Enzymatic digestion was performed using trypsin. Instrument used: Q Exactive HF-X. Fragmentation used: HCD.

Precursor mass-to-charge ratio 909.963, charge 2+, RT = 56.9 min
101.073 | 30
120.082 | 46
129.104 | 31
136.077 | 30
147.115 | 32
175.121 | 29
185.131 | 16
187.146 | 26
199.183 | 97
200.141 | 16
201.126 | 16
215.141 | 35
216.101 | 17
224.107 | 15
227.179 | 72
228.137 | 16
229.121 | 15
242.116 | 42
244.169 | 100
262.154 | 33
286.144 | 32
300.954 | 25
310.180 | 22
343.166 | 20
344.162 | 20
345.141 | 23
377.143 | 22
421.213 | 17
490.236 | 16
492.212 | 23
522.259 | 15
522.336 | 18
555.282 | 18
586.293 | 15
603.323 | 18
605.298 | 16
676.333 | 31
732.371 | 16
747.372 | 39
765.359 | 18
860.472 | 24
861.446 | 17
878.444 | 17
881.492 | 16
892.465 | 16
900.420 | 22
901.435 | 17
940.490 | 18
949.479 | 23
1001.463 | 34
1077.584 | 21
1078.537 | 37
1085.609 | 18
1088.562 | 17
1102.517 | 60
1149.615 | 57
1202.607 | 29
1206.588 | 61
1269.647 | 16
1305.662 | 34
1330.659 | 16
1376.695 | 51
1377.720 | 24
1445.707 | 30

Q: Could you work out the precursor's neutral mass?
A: Result 1817.911 Da; calc: (m/z − 1.00728) × 2.

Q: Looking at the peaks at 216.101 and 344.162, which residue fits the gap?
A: The observed gap, 128.061, agrees with the residue mass of glutamine (Q), 128.059.

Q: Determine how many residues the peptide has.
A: A total of 16 residues.

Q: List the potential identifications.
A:
1) TNQVAVQEAIQEFADR, probability 0.99

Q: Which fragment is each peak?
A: 101.07 = Imm-Q | 120.08 = Imm-F | 175.12 = y1 | 216.10 = b2 | 344.16 = b3 | 765.36 = y6 | 878.44 = y7 | 901.44 = parent-NH3(2+) | 949.48 = y8 | 1078.54 = y9 | 1206.59 = y10 | 1305.66 = y11 | 1376.70 = y12

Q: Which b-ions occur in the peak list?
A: b2 and b3.